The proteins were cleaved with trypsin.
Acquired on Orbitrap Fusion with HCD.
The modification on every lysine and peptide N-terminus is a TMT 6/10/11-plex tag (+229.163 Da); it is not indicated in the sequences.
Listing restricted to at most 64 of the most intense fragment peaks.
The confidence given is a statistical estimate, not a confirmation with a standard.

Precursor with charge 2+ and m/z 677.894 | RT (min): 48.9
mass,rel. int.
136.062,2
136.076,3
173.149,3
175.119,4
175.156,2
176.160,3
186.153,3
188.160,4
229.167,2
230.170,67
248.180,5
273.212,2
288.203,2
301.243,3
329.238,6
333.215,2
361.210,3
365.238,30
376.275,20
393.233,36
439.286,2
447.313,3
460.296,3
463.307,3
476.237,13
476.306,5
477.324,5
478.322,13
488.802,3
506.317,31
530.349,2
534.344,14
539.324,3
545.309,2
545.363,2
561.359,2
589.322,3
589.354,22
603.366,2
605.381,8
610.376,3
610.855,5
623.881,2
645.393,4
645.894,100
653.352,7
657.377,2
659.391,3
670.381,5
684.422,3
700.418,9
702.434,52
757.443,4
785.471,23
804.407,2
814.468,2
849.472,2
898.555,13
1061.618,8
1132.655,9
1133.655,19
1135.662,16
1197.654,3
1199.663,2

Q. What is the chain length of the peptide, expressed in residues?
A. Number of residues: 8.

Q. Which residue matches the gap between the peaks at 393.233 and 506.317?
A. The gap equals 113.084 and corresponds to leucine or isoleucine (L/I), which has a residue mass of 113.084.

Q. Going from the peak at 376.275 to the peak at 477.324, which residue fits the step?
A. Taking the difference yields 101.049, in agreement with threonine (T), residue mass 101.048.

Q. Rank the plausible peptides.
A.
1. YLM[Oxidation]PAGTK: near certain

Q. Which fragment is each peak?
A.
m/z 376.275: y1
m/z 477.324: y2
m/z 534.344: y3
m/z 605.381: y4
m/z 702.434: y5
m/z 849.472: y6
m/z 393.233: b1
m/z 506.317: b2
m/z 653.352: b3
m/z 460.296: y2-NH3
m/z 684.422: y5-H2O
m/z 785.471: y6-CH4SO
m/z 898.555: y7-CH4SO
m/z 589.354: b3-CH4SO
m/z 757.443: b5-CH4SO
m/z 814.468: b6-CH4SO
m/z 365.238: a1
m/z 478.322: a2
m/z 645.894: parent-CH4SO(2+)
m/z 136.076: imm(Y)
m/z 230.170: tag ion